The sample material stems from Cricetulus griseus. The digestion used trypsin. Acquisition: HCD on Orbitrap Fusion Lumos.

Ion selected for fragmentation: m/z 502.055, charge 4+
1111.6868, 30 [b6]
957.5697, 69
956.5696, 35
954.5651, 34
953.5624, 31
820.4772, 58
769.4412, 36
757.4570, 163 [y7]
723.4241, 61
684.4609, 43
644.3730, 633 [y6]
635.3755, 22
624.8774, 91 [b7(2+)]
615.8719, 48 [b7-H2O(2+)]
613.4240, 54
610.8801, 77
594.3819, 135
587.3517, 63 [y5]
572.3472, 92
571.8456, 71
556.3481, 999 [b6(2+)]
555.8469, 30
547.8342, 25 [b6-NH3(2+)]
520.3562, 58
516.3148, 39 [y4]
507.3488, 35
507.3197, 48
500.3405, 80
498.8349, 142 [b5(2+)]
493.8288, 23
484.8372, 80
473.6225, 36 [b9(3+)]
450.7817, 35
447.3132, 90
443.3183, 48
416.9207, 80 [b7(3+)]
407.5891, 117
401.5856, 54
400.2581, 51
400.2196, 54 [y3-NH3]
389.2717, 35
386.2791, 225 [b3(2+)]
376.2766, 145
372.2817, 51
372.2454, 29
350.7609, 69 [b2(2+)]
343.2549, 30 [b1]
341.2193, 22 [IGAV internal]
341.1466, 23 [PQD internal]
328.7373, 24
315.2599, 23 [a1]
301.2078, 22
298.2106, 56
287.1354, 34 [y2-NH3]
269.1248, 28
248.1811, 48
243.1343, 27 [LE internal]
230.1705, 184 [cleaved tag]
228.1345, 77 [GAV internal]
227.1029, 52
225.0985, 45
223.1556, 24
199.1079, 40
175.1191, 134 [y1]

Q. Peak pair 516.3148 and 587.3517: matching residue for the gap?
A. Gap of 71.0369 observed, consistent with residue mass 71.0371 for alanine (A).

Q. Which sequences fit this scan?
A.
1. [TMT6plex]-IK[TMT6plex]APQDHIGAVLER | near certain, 99%